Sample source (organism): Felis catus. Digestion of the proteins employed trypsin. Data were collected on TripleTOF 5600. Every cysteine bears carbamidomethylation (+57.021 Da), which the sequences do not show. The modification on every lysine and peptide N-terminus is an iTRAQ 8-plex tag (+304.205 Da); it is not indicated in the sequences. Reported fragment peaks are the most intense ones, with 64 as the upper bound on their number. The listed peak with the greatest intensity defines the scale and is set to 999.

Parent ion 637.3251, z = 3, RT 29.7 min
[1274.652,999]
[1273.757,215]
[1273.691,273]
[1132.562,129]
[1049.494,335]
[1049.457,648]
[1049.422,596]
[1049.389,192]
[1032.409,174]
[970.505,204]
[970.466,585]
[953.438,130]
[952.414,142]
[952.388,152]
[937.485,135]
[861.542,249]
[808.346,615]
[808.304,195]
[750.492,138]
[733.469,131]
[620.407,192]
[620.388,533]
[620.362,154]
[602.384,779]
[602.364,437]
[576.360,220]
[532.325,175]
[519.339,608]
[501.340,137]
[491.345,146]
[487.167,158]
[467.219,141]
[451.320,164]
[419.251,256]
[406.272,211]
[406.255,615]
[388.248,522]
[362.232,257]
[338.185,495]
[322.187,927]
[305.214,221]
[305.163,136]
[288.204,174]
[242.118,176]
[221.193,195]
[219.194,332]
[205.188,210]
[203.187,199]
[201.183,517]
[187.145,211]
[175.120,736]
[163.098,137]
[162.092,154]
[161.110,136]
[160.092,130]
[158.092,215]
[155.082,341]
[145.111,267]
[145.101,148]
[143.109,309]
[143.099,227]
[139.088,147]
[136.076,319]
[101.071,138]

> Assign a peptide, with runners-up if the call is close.
TITLQPGSPCNDFR
Certainty: firm

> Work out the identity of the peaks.
175.120 is y1, 322.187 is y2, 808.346 is y6, 952.388 is y8, 1049.457 is y9, 406.255 is b1, 519.339 is b2, 620.388 is b3, 733.469 is b4, 861.542 is b5, 158.092 is y1-NH3, 305.163 is y2-NH3, 1032.409 is y9-NH3, 501.340 is b2-H2O, 602.384 is b3-H2O, 491.345 is a2, 101.071 is imm. Q, 305.214 is cleaved tag